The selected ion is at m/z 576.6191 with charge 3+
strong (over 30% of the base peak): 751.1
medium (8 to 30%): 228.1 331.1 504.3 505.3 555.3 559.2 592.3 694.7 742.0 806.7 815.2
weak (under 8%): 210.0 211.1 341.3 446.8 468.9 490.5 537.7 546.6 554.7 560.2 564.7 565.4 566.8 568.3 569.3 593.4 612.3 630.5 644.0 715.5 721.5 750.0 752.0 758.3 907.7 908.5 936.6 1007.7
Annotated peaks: b2-NH3 = 211.1 | b2 = 228.1 | b3 = 341.3 | b8(2+) = 468.9 | b9(2+) = 504.3 | y5 = 505.3 | y6 = 592.3 | y6 isotope = 593.4 | b11(2+) = 612.3 | y12(2+) = 644.0 | y13(2+) = 694.7 | y7 = 721.5 | y14-H2O(2+) = 742.0 | y14(2+) = 751.1 | y15(2+) = 815.2 | b8 = 936.6 | b9 = 1007.7
Candidate sequences:
  VQITHLEDAESGAETK | near certain
Monoisotopic mass: 1726.8374 Da
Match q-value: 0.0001
Source protein: Uncharacterized protein (Tb07.27M11.140, Q57WU2)
Protein's organism: Trypanosoma brucei
Measured neutral mass: 1726.835 Da

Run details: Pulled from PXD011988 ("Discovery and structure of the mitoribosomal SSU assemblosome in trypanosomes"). The sample derives from Trypanosoma brucei brucei TREU927. Sample details: strain: TREU927; material: affinity-purified mitoribosomal small subunit assembly intermediate. Digested with trypsin. The peptides were measured on LTQ Orbitrap Elite. The fragment scans are low resolution (about ±0.5 m/z).